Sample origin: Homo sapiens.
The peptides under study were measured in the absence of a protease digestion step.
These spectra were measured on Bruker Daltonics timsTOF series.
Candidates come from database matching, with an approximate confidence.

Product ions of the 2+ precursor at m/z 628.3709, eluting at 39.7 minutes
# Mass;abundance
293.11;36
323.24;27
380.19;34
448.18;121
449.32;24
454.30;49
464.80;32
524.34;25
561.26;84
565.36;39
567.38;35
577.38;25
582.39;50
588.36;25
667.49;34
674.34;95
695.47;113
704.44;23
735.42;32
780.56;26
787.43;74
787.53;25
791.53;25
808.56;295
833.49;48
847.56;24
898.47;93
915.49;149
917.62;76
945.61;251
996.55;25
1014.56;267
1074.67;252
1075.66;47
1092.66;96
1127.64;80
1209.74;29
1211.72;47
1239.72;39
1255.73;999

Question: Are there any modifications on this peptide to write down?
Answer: None.

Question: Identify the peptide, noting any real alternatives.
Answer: KLVQLILHEY, 0.99

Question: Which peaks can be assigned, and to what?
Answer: y2-H2O+ 293.11, b3-H2O+ 323.24, int. LHE 380.19, y3+ 448.18, int. LVQL 454.30, b8-NH3++ 464.80, y4+ 561.26, b5-NH3+ 565.36, b5+ 582.39, a6+ 667.49, y5+ 674.34, b6+ 695.47, a7+ 780.56, y6+ 787.43, b7-NH3+ 791.53, b7+ 808.56, y7-NH3+ 898.47, y7+ 915.49, a8+ 917.62, b8+ 945.61, y8-H2O+ 996.55, y8+ 1014.56, b9+ 1074.67, b9+ 13C 1075.66, y9+ 1127.64, precursor+ 1255.73